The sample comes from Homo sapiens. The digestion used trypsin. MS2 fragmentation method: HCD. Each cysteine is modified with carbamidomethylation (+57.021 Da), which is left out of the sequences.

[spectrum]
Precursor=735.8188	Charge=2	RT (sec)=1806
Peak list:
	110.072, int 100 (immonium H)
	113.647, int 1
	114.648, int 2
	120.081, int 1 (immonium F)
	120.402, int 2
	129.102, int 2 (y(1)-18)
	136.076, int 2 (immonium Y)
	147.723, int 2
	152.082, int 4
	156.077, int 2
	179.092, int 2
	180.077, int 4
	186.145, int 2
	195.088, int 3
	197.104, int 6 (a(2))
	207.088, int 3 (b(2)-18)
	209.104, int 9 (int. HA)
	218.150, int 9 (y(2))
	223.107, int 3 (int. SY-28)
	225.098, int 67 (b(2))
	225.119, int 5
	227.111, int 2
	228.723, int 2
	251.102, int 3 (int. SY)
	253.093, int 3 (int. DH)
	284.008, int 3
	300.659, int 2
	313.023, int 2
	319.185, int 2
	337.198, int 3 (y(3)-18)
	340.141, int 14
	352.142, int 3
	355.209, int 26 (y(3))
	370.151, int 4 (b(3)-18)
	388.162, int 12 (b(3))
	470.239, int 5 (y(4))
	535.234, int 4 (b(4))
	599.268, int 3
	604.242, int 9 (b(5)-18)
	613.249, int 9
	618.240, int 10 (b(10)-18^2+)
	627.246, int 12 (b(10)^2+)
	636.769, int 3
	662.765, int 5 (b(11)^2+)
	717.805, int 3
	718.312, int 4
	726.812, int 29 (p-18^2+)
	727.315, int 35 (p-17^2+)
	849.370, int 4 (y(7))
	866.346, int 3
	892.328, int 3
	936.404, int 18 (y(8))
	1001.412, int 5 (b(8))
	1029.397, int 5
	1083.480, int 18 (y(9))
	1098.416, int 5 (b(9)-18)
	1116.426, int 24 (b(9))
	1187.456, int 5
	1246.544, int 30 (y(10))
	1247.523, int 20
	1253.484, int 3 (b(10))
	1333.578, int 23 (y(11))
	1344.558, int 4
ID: HSYFSSYQ[Deamidated]DHAK
Confidence: 0.99
Modified residues: deamidation on Q8
Formula: C66H87N17O22
Cleavages seen: 9 of 11
Protein's organism: Homo sapiens
Observed mass: 1469.623 Da
Order not fixed by the main ion series: S6-Q8